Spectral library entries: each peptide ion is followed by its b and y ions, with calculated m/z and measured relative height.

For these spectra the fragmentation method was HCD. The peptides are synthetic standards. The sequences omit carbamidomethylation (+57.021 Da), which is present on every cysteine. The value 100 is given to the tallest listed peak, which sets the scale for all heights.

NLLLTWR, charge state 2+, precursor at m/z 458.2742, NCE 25
688.414: 100.0 [y(5)]
575.330: 69.0 [y(4)]
228.134: 39.0 [b(2)]
462.246: 26.0 [y(3)]
341.218: 25.0 [b(3)]
361.198: 4.0 [y(2)]
175.119: 3.0 [y(1)]
801.498: 2.0 [y(6)]
344.711: 1.0 [y(5)(2+)]
454.302: 1.0 [b(4)]

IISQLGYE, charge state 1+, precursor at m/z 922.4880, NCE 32
227.175: 100.0 [b(2)]
442.266: 84.0 [b(4)]
311.124: 37.0 [y(2)]
481.229: 27.0 [y(4)]
555.350: 23.0 [b(5)]
314.207: 22.0 [b(3)]
368.145: 13.0 [y(3)]
612.372: 11.0 [b(6)]
609.288: 9.0 [y(5)]
148.060: 8.0 [y(1)]

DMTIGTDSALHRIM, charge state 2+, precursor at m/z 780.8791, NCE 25
1100.552: 100.0 [y(10)]
657.845: 63.1 [y(12)(2+)]
348.122: 57.9 [b(3)]
607.322: 47.4 [y(11)(2+)]
649.812: 47.4 [b(12)(2+)]
706.354: 47.4 [b(13)(2+)]
419.243: 31.6 [y(3)]
550.779: 31.6 [y(10)(2+)]
556.302: 31.6 [y(4)]
723.366: 26.3 [y(13)(2+)]
827.456: 26.3 [y(7)]
1043.530: 26.3 [y(9)]
247.075: 21.1 [b(2)]
942.483: 21.1 [y(8)]
1213.636: 15.8 [y(11)]
263.142: 10.5 [y(2)]
669.386: 10.5 [y(5)]
740.424: 10.5 [y(6)]
1142.515: 10.5 [b(11)]
1314.683: 10.5 [y(12)]
461.206: 5.3 [b(4)]
1298.616: 5.3 [b(12)]